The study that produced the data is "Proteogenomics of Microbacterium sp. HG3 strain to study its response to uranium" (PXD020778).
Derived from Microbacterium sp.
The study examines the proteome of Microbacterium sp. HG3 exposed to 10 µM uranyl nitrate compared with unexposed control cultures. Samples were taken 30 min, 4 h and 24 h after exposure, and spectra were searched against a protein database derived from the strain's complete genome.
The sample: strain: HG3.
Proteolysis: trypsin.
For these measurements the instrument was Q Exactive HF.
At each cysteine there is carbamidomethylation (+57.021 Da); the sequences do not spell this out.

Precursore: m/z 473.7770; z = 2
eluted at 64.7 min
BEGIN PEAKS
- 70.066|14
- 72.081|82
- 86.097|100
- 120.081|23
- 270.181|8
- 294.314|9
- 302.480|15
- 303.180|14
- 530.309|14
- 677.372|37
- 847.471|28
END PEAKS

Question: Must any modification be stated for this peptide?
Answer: No, nothing to report.

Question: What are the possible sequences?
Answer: VGLFNIGAR (99%)

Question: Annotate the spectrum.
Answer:
303.180 y3
530.309 y5
677.372 y6
847.471 y8
270.181 b3
72.081 imm. V
86.097 imm. L/I
120.081 imm. F

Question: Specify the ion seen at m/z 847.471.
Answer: Peak at m/z 847.471, assigned y8: the last 8 residues (GLFNIGAR), charge 1+.